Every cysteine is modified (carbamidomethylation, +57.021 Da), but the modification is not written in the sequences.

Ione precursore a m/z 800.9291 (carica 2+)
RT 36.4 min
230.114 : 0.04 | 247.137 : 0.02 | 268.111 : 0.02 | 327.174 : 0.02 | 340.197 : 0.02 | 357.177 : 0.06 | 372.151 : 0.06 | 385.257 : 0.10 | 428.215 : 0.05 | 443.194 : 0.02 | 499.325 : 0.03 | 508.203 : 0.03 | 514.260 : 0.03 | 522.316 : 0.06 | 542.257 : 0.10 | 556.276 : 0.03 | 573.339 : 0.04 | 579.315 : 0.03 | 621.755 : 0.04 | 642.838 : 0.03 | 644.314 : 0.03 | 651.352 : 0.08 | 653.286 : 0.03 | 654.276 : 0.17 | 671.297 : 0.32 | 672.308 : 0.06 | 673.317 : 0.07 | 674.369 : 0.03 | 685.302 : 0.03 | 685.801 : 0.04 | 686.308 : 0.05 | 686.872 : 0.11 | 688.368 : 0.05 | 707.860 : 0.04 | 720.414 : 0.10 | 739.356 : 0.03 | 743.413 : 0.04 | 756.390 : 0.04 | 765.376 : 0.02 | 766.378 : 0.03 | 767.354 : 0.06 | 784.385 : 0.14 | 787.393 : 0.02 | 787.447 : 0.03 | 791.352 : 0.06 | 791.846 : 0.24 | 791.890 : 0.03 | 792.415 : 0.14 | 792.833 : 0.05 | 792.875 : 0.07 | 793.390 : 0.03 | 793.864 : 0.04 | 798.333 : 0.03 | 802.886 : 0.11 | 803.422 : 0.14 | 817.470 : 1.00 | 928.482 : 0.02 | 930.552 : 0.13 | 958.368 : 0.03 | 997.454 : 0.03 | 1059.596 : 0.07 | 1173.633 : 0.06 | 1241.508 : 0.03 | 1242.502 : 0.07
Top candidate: DIAQNELPPTHPIR
Probability correct: 99%
Alternative assignments: none
Modifications: none; Molecular formula: C70H113N21O22; Cleavages seen: 10 of 13; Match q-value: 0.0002; Neutral mass: 1599.844 Da; Termini: one end was not made by the enzyme; Residues the ladder does not order: P9-T10, P12-R14
Assigned peaks:
* 357.177 = internal-NEL
* 372.151 = internal-QNE
* 385.257 = y3
* 428.215 = b4
* 514.260 = a5
* 522.316 = y4
* 542.257 = b5
* 642.838 = y11-NH3^2
* 651.352 = y11^2
* 653.286 = b6-H2O
* 654.276 = b6-NH3
* 671.297 = b6
* 686.872 = y12^2
* 720.414 = y6
* 743.413 = y13^2
* 756.390 = a7
* 766.378 = b7-H2O
* 767.354 = b7-NH3
* 784.385 = b7
* 792.415 = precursor-NH3^2
* 817.470 = y7
* 930.552 = y8
* 1059.596 = y9
* 1173.633 = y10

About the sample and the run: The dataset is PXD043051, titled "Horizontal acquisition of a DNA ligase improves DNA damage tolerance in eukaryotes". Derived from Adineta vaga. The sample: material: whole animal soluble protein extract. Proteins were subjected to digestion with trypsin. Acquired on timsTOF Pro.